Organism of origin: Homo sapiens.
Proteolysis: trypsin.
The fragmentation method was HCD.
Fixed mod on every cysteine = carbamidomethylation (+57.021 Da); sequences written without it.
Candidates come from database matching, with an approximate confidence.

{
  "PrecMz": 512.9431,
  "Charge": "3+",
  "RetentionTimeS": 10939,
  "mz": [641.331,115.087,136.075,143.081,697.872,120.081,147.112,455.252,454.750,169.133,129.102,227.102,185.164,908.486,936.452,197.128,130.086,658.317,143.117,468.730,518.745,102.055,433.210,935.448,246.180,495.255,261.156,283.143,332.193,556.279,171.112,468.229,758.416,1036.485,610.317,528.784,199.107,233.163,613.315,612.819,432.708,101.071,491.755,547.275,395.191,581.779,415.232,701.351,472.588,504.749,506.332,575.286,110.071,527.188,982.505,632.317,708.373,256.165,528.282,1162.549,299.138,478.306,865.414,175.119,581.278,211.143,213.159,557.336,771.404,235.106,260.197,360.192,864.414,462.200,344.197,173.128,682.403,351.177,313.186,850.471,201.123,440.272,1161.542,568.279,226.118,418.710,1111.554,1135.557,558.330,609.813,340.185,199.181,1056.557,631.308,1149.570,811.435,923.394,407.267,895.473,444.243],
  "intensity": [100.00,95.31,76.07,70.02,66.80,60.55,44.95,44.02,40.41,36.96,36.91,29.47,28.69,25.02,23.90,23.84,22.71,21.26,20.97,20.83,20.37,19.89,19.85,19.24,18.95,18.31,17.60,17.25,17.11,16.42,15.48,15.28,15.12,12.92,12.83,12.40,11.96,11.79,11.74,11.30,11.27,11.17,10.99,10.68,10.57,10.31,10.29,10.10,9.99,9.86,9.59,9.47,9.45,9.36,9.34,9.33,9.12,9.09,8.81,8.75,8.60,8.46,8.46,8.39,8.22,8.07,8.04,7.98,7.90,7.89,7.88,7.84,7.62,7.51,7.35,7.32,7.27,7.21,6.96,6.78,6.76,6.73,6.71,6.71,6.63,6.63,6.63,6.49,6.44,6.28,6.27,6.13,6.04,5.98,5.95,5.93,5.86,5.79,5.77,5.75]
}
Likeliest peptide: (+43.01)-VLGIESHHDFLVK (0.99)
Elemental formula: C70H109N19O20
Calculated mass: 1535.8096 Da
Precursor error: -1.4 ppm
Backbone bonds with an ion: 10 of 12
Taxon: Homo sapiens
Ions assigned:
102.06: imm E
110.07: imm H
115.09: a1
120.08: imm F
129.10: y1-H2O
130.09: y1-NH3
143.08: b1
147.11: y1
246.18: y2
256.17: b2
313.19: b3
491.76: y8(2+)
506.33: y4
547.28: y9-H2O(2+)
556.28: y9(2+)
612.82: y10(2+)
641.33: y11(2+)
697.87: y12(2+)
758.42: y6
895.47: y7
982.51: y8
1111.55: y9